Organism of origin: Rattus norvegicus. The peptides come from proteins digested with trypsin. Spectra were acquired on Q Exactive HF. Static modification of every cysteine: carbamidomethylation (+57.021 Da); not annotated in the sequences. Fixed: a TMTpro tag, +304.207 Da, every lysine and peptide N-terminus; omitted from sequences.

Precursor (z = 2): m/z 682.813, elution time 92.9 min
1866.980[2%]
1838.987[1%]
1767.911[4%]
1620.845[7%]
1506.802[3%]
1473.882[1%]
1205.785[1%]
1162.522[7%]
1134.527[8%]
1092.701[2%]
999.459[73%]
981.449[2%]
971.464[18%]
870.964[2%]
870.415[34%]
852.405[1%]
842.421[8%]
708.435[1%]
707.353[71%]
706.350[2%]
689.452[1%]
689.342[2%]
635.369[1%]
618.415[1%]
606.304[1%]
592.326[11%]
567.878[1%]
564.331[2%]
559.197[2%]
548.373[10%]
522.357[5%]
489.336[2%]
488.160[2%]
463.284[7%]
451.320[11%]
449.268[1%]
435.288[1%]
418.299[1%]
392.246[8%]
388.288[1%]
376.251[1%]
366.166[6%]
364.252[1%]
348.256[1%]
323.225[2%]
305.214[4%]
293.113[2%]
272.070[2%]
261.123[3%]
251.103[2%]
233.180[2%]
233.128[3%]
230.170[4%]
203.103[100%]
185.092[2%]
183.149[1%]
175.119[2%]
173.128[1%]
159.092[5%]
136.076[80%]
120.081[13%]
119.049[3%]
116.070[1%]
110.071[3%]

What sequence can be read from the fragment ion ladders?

From precursor m/z 682.813 and charge 2+, the neutral mass comes to 1363.611 Da.

Reading the b ions from the N-terminus, with a proton (1.007) as the start:
b1 392.246: +391.239 = S with the terminal +304.21
b2 463.284: +71.038 = A
b3 592.326: +129.042 = E
b4 707.353: +115.027 = D
b5 870.415: +163.062 = Y
b6 999.459: +129.044 = E
b7 1162.522: +163.063 = Y
Step from the last b ion to MH+ less water: 184.09 = a gap consistent with P + S

These singly charged ions give only part of the sequence: SAEDYEY<gap 184.09>.

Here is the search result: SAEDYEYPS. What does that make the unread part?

PS accounts for the 184.09 gap (calc. 184.085).
Whole peptide: calculated 1363.610 Da, measured 1363.611.

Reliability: 99%
Ions assigned: 203.103 = y2, 366.166 = y3, 392.246 = b1, 463.284 = b2, 592.326 = b3, 707.353 = b4, 870.415 = b5, 999.459 = b6, 1162.522 = b7, 185.092 = y2-H2O, 689.342 = b4-H2O, 852.405 = b5-H2O, 981.449 = b6-H2O, 364.252 = a1, 435.288 = a2, 564.331 = a3, 842.421 = a5, 971.464 = a6, 1134.527 = a7, 233.128 = internal-YP-CO, 261.123 = internal-YP, 293.113 = internal-YE, 136.076 = imm Y, 305.214 = whole tag